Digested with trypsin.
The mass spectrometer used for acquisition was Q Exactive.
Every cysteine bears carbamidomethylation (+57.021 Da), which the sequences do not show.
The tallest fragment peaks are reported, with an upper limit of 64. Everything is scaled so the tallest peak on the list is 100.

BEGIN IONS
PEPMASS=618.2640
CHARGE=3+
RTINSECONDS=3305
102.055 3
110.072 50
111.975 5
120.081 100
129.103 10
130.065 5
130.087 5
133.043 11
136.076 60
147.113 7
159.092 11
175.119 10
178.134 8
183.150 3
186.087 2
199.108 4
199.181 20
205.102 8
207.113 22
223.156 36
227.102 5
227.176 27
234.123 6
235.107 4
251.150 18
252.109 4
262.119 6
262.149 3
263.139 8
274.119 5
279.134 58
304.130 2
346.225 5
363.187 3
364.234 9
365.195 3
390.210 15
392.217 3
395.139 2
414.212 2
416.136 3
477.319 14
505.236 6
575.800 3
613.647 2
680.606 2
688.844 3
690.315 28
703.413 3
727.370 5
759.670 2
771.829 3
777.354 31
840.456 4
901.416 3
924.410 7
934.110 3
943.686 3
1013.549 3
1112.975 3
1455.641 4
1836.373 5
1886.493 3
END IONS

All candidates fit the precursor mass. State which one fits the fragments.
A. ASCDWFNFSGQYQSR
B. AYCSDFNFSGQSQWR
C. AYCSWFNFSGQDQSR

It's C: AYCSWFNFSGQDQSR.

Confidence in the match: 0.99
What each peak is: 120.081 (immonium F); 133.043 (immonium C(cam)); 136.076 (immonium Y); 159.092 (immonium W); 175.119 (y1); 186.087 (GQ internal); 207.113 (a2); 234.123 (FN-28 internal); 235.107 (b2); 262.119 (FN internal); 262.149 (y2); 274.119 (SW internal); 390.210 (y3); 395.139 (b3); 505.236 (y4); 690.315 (y6); 777.354 (y7); 924.410 (y8)